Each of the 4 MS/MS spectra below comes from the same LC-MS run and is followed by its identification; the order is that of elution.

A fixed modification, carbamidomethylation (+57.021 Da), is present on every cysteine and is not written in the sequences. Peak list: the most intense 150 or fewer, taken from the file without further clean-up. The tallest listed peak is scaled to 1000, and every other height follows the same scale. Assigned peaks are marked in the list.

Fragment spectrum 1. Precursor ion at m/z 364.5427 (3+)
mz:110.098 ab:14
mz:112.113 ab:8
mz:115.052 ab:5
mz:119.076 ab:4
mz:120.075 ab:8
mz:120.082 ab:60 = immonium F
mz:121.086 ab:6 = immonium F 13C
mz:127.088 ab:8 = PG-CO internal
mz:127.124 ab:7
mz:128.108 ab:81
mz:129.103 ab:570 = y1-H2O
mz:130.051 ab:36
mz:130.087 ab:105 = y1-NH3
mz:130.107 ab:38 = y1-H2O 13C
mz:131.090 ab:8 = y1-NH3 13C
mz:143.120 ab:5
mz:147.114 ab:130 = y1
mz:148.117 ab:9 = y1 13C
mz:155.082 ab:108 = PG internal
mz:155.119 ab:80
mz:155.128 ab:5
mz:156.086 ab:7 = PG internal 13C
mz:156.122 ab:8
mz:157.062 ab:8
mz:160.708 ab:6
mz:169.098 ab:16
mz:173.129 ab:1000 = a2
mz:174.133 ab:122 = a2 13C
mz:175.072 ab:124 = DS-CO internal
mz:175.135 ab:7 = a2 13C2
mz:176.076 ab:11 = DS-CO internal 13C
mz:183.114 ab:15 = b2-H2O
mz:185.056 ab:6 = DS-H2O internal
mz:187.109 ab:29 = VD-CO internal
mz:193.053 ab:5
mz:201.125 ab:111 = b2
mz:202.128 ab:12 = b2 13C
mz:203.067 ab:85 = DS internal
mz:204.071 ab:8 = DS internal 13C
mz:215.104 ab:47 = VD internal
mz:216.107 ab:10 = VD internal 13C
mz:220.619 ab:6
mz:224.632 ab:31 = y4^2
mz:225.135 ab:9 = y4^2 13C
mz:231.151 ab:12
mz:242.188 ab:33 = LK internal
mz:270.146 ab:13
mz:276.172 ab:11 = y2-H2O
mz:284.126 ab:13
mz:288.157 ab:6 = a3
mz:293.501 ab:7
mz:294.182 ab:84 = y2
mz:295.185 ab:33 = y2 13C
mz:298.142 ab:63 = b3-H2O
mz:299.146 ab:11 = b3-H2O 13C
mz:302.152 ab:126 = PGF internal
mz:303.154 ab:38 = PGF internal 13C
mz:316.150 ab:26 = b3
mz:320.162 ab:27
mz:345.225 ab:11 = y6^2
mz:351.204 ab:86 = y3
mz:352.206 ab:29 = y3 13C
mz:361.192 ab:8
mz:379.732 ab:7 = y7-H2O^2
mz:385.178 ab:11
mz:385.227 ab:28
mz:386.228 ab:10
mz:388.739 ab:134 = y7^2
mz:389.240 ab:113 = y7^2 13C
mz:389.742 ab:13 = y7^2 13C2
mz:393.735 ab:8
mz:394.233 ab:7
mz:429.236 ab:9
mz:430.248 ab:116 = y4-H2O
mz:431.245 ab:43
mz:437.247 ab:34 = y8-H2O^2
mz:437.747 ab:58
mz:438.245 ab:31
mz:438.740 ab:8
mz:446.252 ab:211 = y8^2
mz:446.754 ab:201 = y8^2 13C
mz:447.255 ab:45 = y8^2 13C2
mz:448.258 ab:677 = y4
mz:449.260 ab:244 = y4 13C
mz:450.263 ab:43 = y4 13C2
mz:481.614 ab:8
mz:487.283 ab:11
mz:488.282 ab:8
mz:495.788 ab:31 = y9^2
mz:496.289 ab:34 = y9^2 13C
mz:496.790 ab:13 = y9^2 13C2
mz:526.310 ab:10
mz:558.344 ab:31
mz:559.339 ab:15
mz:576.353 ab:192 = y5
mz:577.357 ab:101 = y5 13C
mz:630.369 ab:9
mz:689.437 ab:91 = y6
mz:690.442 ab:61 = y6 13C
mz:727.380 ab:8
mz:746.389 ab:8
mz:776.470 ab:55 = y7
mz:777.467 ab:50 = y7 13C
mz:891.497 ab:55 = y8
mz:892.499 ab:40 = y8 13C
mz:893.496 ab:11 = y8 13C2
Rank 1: TVDSLKPGFK (confidence 99%)
Backbone bonds with an ion: 9 of 9; Observed mass: 1090.606 Da

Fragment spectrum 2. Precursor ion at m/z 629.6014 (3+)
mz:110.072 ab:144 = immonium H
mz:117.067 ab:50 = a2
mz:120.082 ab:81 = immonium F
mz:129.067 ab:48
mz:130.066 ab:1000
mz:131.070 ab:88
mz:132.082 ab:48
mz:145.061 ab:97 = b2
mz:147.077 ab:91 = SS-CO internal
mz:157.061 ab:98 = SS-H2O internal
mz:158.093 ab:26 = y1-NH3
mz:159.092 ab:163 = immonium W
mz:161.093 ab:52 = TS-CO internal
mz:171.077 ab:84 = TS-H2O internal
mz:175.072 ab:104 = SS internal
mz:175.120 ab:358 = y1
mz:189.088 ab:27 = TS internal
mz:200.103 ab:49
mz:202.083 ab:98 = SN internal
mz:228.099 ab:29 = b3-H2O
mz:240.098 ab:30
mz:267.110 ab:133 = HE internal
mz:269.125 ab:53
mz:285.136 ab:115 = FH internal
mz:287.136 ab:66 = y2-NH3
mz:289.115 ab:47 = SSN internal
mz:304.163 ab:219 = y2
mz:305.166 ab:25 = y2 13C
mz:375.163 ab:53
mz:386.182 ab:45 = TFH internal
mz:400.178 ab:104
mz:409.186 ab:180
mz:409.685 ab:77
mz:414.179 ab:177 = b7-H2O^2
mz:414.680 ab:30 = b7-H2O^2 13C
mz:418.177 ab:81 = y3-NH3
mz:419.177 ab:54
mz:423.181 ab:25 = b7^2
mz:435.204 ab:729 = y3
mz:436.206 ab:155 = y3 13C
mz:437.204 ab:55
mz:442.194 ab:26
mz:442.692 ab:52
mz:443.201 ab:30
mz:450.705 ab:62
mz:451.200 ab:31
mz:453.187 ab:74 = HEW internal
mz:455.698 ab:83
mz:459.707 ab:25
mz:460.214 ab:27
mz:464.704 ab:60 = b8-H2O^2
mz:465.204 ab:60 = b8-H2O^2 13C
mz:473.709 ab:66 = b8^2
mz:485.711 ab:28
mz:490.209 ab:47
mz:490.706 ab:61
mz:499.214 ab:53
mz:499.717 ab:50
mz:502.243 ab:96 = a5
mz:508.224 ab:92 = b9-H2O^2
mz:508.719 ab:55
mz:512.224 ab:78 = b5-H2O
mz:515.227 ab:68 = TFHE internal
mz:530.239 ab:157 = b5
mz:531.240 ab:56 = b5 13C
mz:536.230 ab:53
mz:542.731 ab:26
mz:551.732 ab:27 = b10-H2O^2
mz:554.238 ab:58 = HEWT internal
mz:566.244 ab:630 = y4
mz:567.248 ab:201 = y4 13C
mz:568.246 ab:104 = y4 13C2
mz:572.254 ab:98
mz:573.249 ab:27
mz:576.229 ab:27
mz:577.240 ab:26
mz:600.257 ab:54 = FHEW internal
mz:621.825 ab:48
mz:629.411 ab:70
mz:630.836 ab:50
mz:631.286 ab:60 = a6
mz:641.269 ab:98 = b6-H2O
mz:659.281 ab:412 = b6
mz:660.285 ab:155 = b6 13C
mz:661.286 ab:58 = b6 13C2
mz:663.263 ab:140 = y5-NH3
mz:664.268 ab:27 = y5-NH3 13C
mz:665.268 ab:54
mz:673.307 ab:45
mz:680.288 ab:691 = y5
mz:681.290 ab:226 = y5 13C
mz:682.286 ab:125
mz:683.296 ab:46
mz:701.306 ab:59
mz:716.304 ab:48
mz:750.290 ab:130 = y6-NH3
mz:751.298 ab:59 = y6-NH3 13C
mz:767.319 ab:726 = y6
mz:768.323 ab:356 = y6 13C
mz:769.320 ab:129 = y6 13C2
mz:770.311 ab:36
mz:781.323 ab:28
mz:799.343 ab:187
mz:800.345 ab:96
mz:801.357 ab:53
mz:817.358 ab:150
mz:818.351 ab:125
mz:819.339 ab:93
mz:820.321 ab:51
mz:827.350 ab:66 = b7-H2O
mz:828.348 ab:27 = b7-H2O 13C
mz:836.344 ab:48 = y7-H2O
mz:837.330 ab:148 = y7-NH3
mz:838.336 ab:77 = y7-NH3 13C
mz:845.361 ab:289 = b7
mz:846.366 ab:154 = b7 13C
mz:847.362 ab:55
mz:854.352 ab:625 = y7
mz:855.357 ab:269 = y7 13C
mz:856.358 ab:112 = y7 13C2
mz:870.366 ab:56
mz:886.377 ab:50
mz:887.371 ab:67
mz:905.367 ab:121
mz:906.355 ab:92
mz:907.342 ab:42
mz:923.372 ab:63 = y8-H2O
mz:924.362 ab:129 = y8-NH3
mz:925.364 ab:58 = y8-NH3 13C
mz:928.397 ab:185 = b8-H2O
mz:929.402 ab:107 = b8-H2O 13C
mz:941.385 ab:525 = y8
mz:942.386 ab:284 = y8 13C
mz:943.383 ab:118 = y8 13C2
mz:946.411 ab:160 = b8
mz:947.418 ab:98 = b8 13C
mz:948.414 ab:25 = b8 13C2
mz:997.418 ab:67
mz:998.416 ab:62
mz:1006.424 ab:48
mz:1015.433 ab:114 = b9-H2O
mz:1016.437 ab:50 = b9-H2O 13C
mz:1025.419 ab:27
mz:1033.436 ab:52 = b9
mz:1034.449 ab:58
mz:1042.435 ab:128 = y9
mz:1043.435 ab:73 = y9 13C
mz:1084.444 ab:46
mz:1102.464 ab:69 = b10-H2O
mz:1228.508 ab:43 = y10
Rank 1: SGTFHEWTSSSNMMER (confidence 99%)
Backbone bonds with an ion: 12 of 15; Observed mass: 1885.782 Da

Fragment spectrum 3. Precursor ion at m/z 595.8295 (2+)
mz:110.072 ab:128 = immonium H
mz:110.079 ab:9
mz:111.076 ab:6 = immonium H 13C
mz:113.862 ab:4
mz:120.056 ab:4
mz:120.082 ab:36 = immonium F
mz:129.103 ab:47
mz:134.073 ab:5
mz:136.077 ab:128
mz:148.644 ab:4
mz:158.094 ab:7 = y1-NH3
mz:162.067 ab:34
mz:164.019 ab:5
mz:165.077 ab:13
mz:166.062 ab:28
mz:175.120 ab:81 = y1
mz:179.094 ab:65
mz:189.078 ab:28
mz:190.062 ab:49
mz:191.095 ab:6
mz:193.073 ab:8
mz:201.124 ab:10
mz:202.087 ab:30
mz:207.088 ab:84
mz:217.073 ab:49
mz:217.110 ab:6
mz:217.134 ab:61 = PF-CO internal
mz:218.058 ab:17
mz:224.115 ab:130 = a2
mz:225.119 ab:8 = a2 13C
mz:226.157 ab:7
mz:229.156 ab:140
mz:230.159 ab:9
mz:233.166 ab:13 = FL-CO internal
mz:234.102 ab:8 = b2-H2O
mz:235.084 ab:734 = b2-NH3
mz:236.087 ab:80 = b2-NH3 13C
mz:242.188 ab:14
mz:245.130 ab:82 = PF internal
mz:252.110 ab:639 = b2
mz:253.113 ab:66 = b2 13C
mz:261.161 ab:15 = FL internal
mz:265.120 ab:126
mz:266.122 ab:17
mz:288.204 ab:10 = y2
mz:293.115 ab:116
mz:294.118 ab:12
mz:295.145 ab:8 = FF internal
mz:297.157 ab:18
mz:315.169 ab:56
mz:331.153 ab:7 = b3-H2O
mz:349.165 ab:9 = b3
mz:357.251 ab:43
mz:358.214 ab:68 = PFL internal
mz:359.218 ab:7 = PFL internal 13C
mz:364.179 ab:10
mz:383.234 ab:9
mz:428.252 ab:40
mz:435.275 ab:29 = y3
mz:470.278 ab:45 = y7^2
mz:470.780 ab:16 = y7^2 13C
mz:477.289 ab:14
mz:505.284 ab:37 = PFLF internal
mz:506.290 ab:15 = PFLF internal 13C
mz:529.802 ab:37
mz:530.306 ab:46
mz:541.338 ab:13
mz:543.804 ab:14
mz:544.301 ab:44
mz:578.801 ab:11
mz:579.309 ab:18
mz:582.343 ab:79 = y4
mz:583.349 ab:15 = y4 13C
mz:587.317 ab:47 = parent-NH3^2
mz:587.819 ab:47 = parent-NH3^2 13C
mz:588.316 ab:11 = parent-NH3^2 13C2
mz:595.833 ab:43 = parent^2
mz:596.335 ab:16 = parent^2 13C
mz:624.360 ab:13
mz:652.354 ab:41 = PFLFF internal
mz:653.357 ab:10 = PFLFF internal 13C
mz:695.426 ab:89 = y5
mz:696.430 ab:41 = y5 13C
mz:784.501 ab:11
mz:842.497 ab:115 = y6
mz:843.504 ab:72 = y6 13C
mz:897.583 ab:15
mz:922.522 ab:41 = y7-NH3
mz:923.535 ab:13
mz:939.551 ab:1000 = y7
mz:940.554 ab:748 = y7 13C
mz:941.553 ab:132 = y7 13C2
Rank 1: NHPFLFFIR (confidence 99%)
Backbone bonds with an ion: 7 of 8; Observed mass: 1189.644 Da

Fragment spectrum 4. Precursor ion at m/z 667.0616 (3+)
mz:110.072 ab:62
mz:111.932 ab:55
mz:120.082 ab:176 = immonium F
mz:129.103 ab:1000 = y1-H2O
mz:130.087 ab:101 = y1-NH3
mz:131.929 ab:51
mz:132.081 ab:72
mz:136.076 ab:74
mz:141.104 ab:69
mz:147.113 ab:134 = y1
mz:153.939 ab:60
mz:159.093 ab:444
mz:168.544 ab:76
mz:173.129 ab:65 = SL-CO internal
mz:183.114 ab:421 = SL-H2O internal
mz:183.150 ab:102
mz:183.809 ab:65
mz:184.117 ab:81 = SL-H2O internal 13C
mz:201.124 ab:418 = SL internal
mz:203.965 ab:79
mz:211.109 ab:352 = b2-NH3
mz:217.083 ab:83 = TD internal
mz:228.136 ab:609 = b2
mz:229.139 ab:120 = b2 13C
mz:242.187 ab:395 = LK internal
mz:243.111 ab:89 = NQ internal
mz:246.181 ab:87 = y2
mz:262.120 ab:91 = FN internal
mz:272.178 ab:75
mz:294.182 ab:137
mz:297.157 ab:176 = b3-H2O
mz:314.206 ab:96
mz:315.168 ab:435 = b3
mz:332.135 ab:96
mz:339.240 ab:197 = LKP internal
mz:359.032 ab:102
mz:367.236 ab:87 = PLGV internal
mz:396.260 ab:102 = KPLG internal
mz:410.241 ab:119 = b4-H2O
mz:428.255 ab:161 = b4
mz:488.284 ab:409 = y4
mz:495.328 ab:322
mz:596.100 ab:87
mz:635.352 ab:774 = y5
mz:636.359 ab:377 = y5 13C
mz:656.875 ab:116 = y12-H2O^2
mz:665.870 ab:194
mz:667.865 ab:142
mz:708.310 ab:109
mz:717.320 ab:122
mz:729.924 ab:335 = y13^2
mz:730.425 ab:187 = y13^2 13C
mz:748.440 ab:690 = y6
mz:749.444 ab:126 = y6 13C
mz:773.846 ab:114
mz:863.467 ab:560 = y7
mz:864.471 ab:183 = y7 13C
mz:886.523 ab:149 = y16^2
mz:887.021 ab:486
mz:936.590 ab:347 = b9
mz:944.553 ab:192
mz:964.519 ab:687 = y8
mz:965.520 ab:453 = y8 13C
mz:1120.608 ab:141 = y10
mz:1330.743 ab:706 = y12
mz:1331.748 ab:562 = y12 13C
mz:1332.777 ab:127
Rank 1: LNSLLKPLGVTDLFNQVK (confidence 99%)
Backbone bonds with an ion: 14 of 17; Observed mass: 1998.163 Da

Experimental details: Sample species: Homo sapiens. Acquired with HCD fragmentation.